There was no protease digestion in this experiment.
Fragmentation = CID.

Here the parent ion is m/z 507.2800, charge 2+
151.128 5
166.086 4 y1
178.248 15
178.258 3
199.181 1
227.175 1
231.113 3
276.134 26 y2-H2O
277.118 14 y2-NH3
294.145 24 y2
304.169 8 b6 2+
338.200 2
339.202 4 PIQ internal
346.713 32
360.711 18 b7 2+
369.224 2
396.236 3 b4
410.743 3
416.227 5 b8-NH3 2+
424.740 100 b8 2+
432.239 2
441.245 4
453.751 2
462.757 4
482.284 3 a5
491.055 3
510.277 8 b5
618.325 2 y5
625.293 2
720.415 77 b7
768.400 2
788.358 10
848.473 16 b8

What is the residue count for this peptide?
Its length is 9 residues.

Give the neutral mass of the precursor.
Result 1012.545 Da; calc: (m/z − 1.00728) × 2.

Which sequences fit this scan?
RPAANPIQF [near certain]

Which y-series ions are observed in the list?
y1, y2 and y5.

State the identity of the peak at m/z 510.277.
The identity of the m/z 510.277 peak is b5: the first 5 residues (RPAAN), charge 1+.

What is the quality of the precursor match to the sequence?
Expected m/z 507.2800; deviation 0.0 ppm.

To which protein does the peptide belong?
Ribonucleoside-diphosphate reductase large subunit (RRM1, P23921), residues 742 to 750.